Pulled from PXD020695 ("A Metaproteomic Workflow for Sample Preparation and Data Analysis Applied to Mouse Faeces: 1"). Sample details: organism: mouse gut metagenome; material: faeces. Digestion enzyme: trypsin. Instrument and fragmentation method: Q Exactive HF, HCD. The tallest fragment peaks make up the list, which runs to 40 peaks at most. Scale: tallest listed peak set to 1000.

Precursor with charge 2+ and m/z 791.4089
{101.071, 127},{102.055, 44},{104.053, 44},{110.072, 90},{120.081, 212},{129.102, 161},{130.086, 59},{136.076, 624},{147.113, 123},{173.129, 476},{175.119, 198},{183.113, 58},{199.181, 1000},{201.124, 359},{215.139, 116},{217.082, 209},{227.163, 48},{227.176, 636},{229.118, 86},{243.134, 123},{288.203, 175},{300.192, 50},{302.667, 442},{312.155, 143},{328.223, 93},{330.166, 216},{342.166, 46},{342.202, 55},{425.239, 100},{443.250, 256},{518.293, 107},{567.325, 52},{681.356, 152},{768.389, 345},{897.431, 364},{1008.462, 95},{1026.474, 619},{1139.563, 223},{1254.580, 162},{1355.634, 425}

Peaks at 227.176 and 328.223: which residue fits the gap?
The peaks are 101.047 apart, matching threonine (T) with residue mass 101.048.

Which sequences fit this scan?
LLTDIEESYTELR (0.99)

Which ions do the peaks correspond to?
102.06 [imm. E], 136.08 [imm. Y], 175.12 [y1], 199.18 [a2], 201.12 [int(DI-CO)], 215.14 [int(LT)], 217.08 [int(TD)], 227.18 [b2], 229.12 [int(DI)], 243.13 [int(IE)], 288.20 [y2], 312.16 [int(LTD-H2O)], 328.22 [b3], 330.17 [int(LTD)], 425.24 [b4-H2O], 443.25 [b4], 518.29 [y4], 681.36 [y5], 768.39 [y6], 897.43 [y7], 1008.46 [y8-H2O], 1026.47 [y8], 1139.56 [y9], 1254.58 [y10], 1355.63 [y11]

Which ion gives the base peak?
Peak at m/z 199.181, assigned a2: the first 2 residues (LL), charge 1+, minus CO.

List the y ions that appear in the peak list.
y1, y2, y4, y5, y6, y7, y8, y9, y10 and y11.